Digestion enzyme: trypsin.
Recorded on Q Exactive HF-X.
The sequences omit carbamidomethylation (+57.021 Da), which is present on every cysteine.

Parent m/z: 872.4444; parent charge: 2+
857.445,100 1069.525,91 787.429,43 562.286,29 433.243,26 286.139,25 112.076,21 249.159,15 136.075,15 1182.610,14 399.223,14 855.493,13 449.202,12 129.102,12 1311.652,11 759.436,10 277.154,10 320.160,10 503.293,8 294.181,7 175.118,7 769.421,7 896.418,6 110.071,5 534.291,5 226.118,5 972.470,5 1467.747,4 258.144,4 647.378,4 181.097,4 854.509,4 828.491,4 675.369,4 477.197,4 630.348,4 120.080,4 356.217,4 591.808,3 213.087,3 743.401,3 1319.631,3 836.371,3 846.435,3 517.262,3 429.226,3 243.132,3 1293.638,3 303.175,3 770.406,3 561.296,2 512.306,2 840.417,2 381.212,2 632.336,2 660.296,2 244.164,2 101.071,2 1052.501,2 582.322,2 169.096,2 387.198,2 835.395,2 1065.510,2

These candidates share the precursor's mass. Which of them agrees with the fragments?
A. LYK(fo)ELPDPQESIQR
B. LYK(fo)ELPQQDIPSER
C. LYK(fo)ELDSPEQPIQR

A
Matches (b and y ions) = 16 for A, 11 for B and 12 for C.

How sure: 90%
Peak assignments: 175.118: y1 | 303.175: y2 | 503.293: y4 | 632.336: y5 | 857.445: y7 | 429.226: y7²⁺ | 972.470: y8 | 1069.525: y9 | 1182.610: y10 | 591.808: y10²⁺ | 1311.652: y11 | 1467.747: y12 | 277.154: b2 | 433.243: b3 | 562.286: b4 | 675.369: b5 | 840.417: y7-NH3 | 1052.501: y9-NH3 | 1293.638: y11-H2O | 249.159: a2 | 534.291: a4 | 647.378: a5 | 213.087: int(PD) | 226.118: int(PQ) | 243.132: int(EL) | 258.144: int(K(fo)E-CO) | 286.139: int(K(fo)E) | 320.160: int(YK(fo)) | 381.212: int(K(fo)EL-H2O) | 399.223: int(K(fo)EL) | 449.202: int(YK(fo)E) | 101.071: immonium Q | 136.075: immonium Y